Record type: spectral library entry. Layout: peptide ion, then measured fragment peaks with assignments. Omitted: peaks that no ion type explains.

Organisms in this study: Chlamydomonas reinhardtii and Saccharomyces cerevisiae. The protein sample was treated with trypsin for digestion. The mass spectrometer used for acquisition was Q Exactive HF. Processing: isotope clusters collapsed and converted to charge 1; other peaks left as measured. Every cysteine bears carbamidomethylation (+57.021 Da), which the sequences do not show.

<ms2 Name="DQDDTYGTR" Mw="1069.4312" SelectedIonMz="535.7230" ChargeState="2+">
<peak_mz>74.061 84.045 88.040 101.071 136.076 158.092 175.119 216.098 226.083 227.067 244.093 276.164 333.187 342.088 359.118 496.253 597.302 712.321 827.352</peak_mz>
<y>10 20 43 7 31 6 51 20 11 24 45 7 50 12 10 53 49 45 100</y>
<assignment>"T immonium" "Q-NH3 immonium" "a1" "Q immonium" "Y immonium" "y1-NH3" "y1" "a2" "b2-H2O" "b2-NH3" "b2" "y2" "y3" "b3-NH3" "b3" "y4" "y5" "y6" "y7"</assignment>
</ms2>
P(correct): 99%

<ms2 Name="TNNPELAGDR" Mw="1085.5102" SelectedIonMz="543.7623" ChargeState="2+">
<peak_mz>86.097 87.056 102.055 158.092 175.119 199.072 216.098 313.115 330.141 347.168 418.204 531.295 642.320 660.333 757.383 871.427</peak_mz>
<y>61 13 14 11 67 12 60 11 11 19 35 20 14 12 100 22</y>
<assignment>"L/I immonium" "N immonium" "E immonium" "y1-NH3" "y1" "b2-NH3" "b2" "b3-NH3" "b3" "y3" "y4" "y5" "y6-H2O" "y6" "y7" "y8"</assignment>
</ms2>
P(correct): 99%

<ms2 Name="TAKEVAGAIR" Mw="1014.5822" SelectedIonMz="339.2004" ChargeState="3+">
<peak_mz>72.081 74.061 84.045 84.081 86.097 101.072 102.055 129.066 143.118 145.097 158.093 171.113 173.094 175.119 200.140 242.149 271.177 288.203 301.188 412.221 416.262 430.229 487.299 501.304 529.297 586.367 715.412</peak_mz>
<y>54 20 12 30 100 8 9 8 6 16 9 5 8 46 6 8 9 22 7 6 93 16 29 20 10 6 8</y>
<assignment>"V immonium" "a1" "E-H2O immonium" "K-NH3 immonium" "L/I immonium" "int. AG-CO" "E immonium" "int. AG" "int. VA-CO" "a2" "y1-NH3" "int. VA" "b2" "y1" "int. AK" "int. GAI" "y2-NH3" "y2" "b3" "b4-H2O" "y4" "b4" "y5" "a5" "b5" "y6" "y7"</assignment>
</ms2>
P(correct): 99%